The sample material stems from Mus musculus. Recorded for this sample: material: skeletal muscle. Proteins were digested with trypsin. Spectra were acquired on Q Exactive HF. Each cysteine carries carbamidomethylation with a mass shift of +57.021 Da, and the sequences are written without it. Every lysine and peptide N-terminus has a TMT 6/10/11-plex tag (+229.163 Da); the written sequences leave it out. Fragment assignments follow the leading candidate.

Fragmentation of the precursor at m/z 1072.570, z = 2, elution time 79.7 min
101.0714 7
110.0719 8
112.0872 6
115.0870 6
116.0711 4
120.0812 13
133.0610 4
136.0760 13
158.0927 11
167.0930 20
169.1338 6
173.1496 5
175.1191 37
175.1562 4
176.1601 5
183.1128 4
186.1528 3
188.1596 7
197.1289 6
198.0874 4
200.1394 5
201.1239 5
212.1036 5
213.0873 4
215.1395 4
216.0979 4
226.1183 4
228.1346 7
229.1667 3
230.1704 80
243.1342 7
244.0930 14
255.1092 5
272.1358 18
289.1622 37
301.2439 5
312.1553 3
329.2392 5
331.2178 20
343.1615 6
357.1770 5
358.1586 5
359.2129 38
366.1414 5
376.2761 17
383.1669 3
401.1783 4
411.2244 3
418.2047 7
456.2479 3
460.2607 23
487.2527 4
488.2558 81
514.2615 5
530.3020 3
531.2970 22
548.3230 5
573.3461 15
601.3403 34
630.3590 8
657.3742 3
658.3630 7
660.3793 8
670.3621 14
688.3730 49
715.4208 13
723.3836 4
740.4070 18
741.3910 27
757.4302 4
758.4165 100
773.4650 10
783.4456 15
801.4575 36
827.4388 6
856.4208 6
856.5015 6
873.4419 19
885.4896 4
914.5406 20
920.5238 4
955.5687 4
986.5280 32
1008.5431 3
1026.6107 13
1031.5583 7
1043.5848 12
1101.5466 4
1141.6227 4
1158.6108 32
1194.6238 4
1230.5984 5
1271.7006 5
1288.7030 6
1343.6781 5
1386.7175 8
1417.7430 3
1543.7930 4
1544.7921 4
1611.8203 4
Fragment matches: 101.0714 = imm(Q) | 112.0872 = imm(R-NH3) | 158.0927 = y(1)-NH3 | 175.1191 = y(1) | 183.1128 = internal IS-H2O | 200.1394 = internal QV-CO | 201.1239 = internal IS | 215.1395 = internal EI-CO | 216.0979 = internal N[Deamidated]Q-CO | 228.1346 = internal QV | 230.1704 = intact tag | 243.1342 = internal EI | 244.0930 = internal N[Deamidated]Q | 272.1358 = y(2)-NH3 | 289.1622 = y(2) | 331.2178 = a(1) | 343.1615 = internal N[Deamidated]QV | 357.1770 = internal LN[Deamidated]Q | 358.1586 = internal LED | 359.2129 = b(1) | 401.1783 = y(3)-NH3 | 418.2047 = y(3) | 456.2479 = internal LN[Deamidated]QV | 460.2607 = a(2) | 488.2558 = b(2) | 514.2615 = y(4)-NH3 | 573.3461 = a(3) | 601.3403 = b(3) | 630.3590 = y(5) | 660.3793 = a(4) | 670.3621 = b(4)-H2O | 688.3730 = b(4) | 740.4070 = y(6)-H2O | 741.3910 = y(6)-NH3 | 758.4165 = y(6) | 773.4650 = a(5) | 783.4456 = b(5)-H2O | 801.4575 = b(5) | 856.4208 = y(7)-NH3 | 873.4419 = y(7) | 914.5406 = b(6) | 986.5280 = y(8) | 1043.5848 = b(7) | 1101.5466 = y(9) | 1158.6108 = b(8) | 1230.5984 = y(10) | 1271.7006 = b(9) | 1343.6781 = y(11) | 1386.7175 = b(10) | 1543.7930 = y(13) | 1544.7921 = y(13) isotope
Interpretation: EEISLLEDLN[Deamidated]QVIENR (almost certain)
Monoisotopic mass: 2143.1211 Da; Intensity explained: 75%; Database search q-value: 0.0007; Protein's organism: Mus musculus; Measured neutral mass: 2143.125 Da; Order not shown by the fragments: V12-I13